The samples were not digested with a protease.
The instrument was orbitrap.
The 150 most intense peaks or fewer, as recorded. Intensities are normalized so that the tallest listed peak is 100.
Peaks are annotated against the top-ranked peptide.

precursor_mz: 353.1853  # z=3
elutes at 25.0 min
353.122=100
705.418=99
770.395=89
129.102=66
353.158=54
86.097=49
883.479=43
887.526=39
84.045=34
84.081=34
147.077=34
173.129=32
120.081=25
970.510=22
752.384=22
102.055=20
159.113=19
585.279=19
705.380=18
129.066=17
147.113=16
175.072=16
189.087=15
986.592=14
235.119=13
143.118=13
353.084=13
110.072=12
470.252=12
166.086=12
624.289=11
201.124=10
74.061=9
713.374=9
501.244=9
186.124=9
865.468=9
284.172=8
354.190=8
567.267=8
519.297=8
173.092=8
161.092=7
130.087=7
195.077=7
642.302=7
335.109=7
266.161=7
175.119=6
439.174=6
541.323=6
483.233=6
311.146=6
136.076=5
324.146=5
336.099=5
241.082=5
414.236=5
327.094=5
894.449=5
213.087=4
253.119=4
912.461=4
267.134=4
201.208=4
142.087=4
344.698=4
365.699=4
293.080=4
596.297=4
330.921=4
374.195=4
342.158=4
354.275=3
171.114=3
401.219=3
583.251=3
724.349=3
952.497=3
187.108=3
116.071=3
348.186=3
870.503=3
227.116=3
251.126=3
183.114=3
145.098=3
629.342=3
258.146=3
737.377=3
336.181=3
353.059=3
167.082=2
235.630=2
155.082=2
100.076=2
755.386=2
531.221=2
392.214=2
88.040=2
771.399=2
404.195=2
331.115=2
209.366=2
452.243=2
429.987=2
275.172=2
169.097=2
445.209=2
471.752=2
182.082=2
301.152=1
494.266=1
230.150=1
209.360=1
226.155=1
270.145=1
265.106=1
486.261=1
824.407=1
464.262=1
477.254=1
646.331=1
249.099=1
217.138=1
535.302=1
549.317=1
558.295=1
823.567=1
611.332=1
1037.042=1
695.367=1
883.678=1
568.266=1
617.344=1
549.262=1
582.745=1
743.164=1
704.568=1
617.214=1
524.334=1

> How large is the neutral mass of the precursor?
1056.534 Da, calculated as (m/z − 1.00728) × 3.

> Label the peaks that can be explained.
147.113: y1, 74.061: y1++, 284.172: y2, 470.252: y3, 235.630: y3++, 585.279: y4, 713.374: y5, 770.395: y6, 883.479: y7, 970.510: y8, 175.072: b2, 129.102: y1-H2O, 130.087: y1-NH3, 266.161: y2-H2O, 452.243: y3-H2O, 227.116: y3-NH3++, 567.267: y4-H2O, 695.367: y5-H2O, 348.186: y5-H2O++, 752.384: y6-H2O, 865.468: y7-H2O, 952.497: y8-H2O, 270.145: b3-H2O, 147.077: a2, 258.146: int(SLG), 301.152: int(GKD), 414.236: int(LGKD), 439.174: int(DWH), 84.081: K-NH3 immonium, 86.097: L/I immonium, 88.040: D immonium, 110.072: H immonium, 568.266: y4-H2O isotope, 771.399: y6 isotope

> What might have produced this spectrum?
SSLGKDWHK
How sure: almost certain, 99%
Alternatives: n/a